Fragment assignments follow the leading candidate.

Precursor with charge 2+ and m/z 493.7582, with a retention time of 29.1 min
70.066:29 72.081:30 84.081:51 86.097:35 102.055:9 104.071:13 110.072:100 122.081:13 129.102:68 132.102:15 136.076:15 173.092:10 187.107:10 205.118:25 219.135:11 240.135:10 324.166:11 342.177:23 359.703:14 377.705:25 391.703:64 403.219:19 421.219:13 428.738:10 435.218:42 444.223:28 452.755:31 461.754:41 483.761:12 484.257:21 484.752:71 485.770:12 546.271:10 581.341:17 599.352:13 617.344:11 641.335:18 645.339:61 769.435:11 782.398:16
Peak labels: immonium H = 110.072; precursor-H2O++ = 484.752; b6++ = 391.703; b5 = 645.339; b7++ = 435.218; immonium L/I = 86.097; immonium V = 72.081; y2 = 205.118; y3 = 342.177; b5-CH4SO = 581.341; b6 = 782.398; a5 = 617.344; y3-H2O = 324.166; b4 = 546.271; y2-H2O = 187.107; immonium E = 102.055
Possible peptides:
1. REM(+15.99)IVHSV, probability 99%
Modified residues: oxidation on M3
Formula: C41H71N13O13S
Calculated monoisotopic mass: 985.5015 Da
Mass error: +0.4 ppm
Backbone bonds with an ion: 4 of 7
Organism: Homo sapiens
Residues whose order the peaks leave open: R1-I4

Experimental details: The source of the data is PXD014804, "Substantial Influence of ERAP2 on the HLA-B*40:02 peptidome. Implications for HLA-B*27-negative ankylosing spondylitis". The sample was prepared from Homo sapiens. Sample details: strain: HMy2.C1R transfected with HLA-B*40:02; material: B lymphoblastoid cells; extract: HLA class I-bound peptides (W6/32 immunoaffinity, acid elution). Enzyme field: none; sample not digested. Note that the data were acquired on Q Exactive with HCD fragmentation.